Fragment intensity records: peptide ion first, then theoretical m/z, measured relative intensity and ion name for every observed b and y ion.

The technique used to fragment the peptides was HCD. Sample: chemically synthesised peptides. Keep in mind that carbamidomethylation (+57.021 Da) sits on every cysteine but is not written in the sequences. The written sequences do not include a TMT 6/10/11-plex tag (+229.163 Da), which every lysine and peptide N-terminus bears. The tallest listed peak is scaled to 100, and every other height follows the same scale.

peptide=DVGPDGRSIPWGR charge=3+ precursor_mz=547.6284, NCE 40
175.119 : 33 y(1)
232.140 : 6 y(2)
258.140 : 7 y(4) 2+
345.197 : 32 b(1)
418.220 : 6 y(3)
436.248 : 2 y(7) 2+
444.266 : 15 b(2)
463.748 : 9 b(7) 2+
464.759 : 100 y(8) 2+
501.287 : 29 b(3)
507.264 : 11 b(8) 2+
515.273 : 55 y(4)
563.806 : 10 b(9) 2+
570.799 : 1 y(10) 2+
598.340 : 4 b(4)
599.310 : 4 y(11) 2+
612.333 : 4 b(10) 2+
628.357 : 8 y(5)
648.844 : 23 y(12) 2+
705.372 : 2 b(11) 2+
713.367 : 44 b(5)
715.389 : 22 y(6)
733.883 : 4 b(12) 2+
770.388 : 4 b(6)
1140.591 : 1 y(10)

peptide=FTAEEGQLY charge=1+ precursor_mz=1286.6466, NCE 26
377.239 : 10 b(1)
478.286 : 13 b(2)
549.323 : 15 b(3)
678.366 : 38 b(4)
807.409 : 54 b(5)
864.430 : 25 b(6)
910.415 : 3 y(8)
992.489 : 99 b(7)
1105.573 : 100 b(8)

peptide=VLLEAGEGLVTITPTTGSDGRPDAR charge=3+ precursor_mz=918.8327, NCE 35
175.119 : 11 y(1)
246.156 : 100 y(2)
329.239 : 27 b(1)
336.183 : 27 y(6) 2+
442.323 : 25 b(2)
458.236 : 11 y(4)
465.723 : 1 y(9) 2+
516.247 : 2 y(10) 2+
555.407 : 17 b(3)
615.297 : 11 y(12) 2+
665.821 : 4 y(13) 2+
671.358 : 16 y(6)
684.449 : 34 b(4)
722.363 : 3 y(14) 2+
755.486 : 23 b(5)
772.887 : 4 y(15) 2+
812.508 : 16 b(6)
822.421 : 2 y(16) 2+
873.417 : 1 y(8)
907.474 : 5 y(18) 2+
930.439 : 2 y(9)
941.551 : 20 b(7)
998.572 : 61 b(8)
1031.486 : 2 y(10)
1036.024 : 5 y(21) 2+
1100.546 : 4 y(22) 2+
1111.656 : 28 b(9)
1132.534 : 2 y(11)
1149.131 : 2 b(21) 2+
1157.088 : 4 y(23) 2+
1210.724 : 12 b(10)
1229.587 : 13 y(12)
1255.171 : 15 b(23) 2+
1290.690 : 2 b(24) 2+
1311.772 : 7 b(11)
1330.635 : 5 y(13)
1443.719 : 2 y(14)
1525.904 : 3 b(13)
1544.766 : 3 y(15)

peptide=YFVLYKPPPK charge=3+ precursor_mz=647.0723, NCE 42
237.168 : 3 y(2) 2+
285.694 : 14 y(3) 2+
334.221 : 5 y(4) 2+
376.276 : 66 y(1)
393.234 : 43 b(1)
473.328 : 74 y(2)
512.850 : 11 y(5) 2+
540.302 : 48 b(2)
570.381 : 81 y(3)
594.381 : 4 y(6) 2+
636.891 : 44 b(6) 2+
639.370 : 51 b(3)
650.923 : 5 y(7) 2+
667.434 : 100 y(4)
685.418 : 2 b(7) 2+
700.458 : 3 y(8) 2+
752.454 : 40 b(4)
773.992 : 2 y(9) 2+
915.518 : 16 b(5)
1024.692 : 1 y(5)
1272.776 : 2 b(6)

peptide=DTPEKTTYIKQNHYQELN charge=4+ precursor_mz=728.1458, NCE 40
133.061 : 33 y(1)
246.145 : 7 y(2)
345.197 : 53 b(1)
446.245 : 24 b(2)
515.303 : 19 b(5) 2+
565.827 : 11 b(6) 2+
616.350 : 23 b(7) 2+
622.371 : 40 b(10) 3+
665.057 : 35 b(11) 3+
672.340 : 7 b(4)
697.882 : 24 b(8) 2+
703.072 : 100 b(12) 3+
748.758 : 22 b(13) 3+
754.424 : 11 b(9) 2+
803.112 : 3 b(14) 3+
845.799 : 2 b(15) 3+
933.053 : 3 b(10) 2+
1029.598 : 2 b(5)
1054.104 : 4 b(12) 2+

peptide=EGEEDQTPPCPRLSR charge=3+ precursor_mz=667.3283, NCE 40
175.119 : 32 y(1)
262.151 : 5 y(2)
314.698 : 9 y(5) 2+
359.213 : 20 b(1)
375.235 : 8 y(3)
394.713 : 2 y(6) 2+
416.234 : 11 b(2)
443.240 : 12 y(7) 2+
491.766 : 56 y(8) 2+
542.290 : 6 y(9) 2+
545.277 : 45 b(3)
606.319 : 28 y(10) 2+
628.389 : 6 y(5)
663.833 : 5 y(11) 2+
674.319 : 39 b(4)
728.354 : 7 y(12) 2+
789.346 : 100 b(5)
813.375 : 3 b(12) 2+
821.386 : 11 y(14) 2+
885.472 : 12 y(7)
913.433 : 9 b(14) 2+
917.405 : 39 b(6)
982.525 : 24 y(8)
1018.453 : 16 b(7)
1083.573 : 2 y(9)

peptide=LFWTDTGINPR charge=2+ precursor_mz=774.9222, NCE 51
175.119 : 48 y(1)
272.172 : 48 y(2)
343.254 : 100 b(1)
386.215 : 8 y(3)
490.323 : 54 b(2)
499.299 : 1 y(4)
556.320 : 6 y(5)
657.368 : 27 y(6)
676.402 : 12 b(3)
772.395 : 2 y(7)
777.450 : 4 b(4)
873.442 : 2 y(8)
892.477 : 15 b(5)
993.524 : 1 b(6)
1050.546 : 2 b(7)

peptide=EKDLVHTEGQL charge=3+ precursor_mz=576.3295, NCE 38
132.102 : 4 y(1)
260.160 : 2 y(2)
358.739 : 1 b(2) 2+
359.213 : 1 b(1)
416.252 : 35 b(3) 2+
472.794 : 42 b(4) 2+
522.329 : 100 b(5) 2+
590.858 : 42 b(6) 2+
641.382 : 8 b(7) 2+
684.331 : 1 y(6)
705.903 : 10 b(8) 2+
734.414 : 12 b(9) 2+
831.498 : 5 b(3)
944.582 : 5 b(4)
1043.650 : 10 b(5)

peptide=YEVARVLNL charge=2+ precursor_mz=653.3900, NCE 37
132.102 : 7 y(1)
246.145 : 37 y(2)
359.229 : 7 y(3)
393.234 : 47 b(1)
424.745 : 95 b(5) 2+
458.297 : 1 y(4)
474.279 : 22 b(6) 2+
522.276 : 82 b(2)
530.821 : 39 b(7) 2+
587.843 : 63 b(8) 2+
614.398 : 8 y(5)
621.345 : 100 b(3)
685.436 : 18 y(6)
692.382 : 39 b(4)
784.504 : 43 y(7)
848.483 : 3 b(5)
913.547 : 46 y(8)
947.551 : 3 b(6)
1060.635 : 4 b(7)

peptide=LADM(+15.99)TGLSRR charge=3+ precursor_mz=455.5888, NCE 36
166.114 : 4 y(2) 2+
175.119 : 36 y(1)
209.630 : 3 y(3) 2+
266.172 : 3 y(4) 2+
294.682 : 38 y(5) 2+
331.220 : 1 y(2)
343.254 : 14 b(1)
345.206 : 14 y(6) 2+
414.291 : 19 b(2)
418.252 : 8 y(3)
418.724 : 10 y(7) 2+
511.756 : 1 y(9) 2+
529.318 : 100 b(3)
531.336 : 5 y(4)
588.358 : 8 y(5)
595.824 : 2 b(9) 2+
676.354 : 4 b(4)
689.405 : 3 y(6)
834.423 : 2 b(6)

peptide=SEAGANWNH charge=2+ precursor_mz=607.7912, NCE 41
156.077 : 100 y(1)
270.120 : 14 y(2)
317.202 : 15 b(1)
446.245 : 39 b(2)
517.282 : 30 b(3)
574.303 : 56 b(4)
645.341 : 66 b(5)
759.383 : 100 b(6)
945.463 : 8 b(7)
1059.506 : 6 b(8)

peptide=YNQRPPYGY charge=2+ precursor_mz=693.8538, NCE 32
182.081 : 3 y(1)
239.103 : 5 y(2)
393.234 : 19 b(1)
396.222 : 13 b(4) 2+
402.166 : 2 y(3)
444.748 : 3 b(5) 2+
493.274 : 3 b(6) 2+
499.219 : 12 y(4)
507.276 : 18 b(2)
574.806 : 8 b(7) 2+
596.271 : 100 y(5)
603.317 : 10 b(8) 2+
635.335 : 17 b(3)
752.373 : 6 y(6)
791.436 : 23 b(4)
880.431 : 7 y(7)
994.474 : 28 y(8)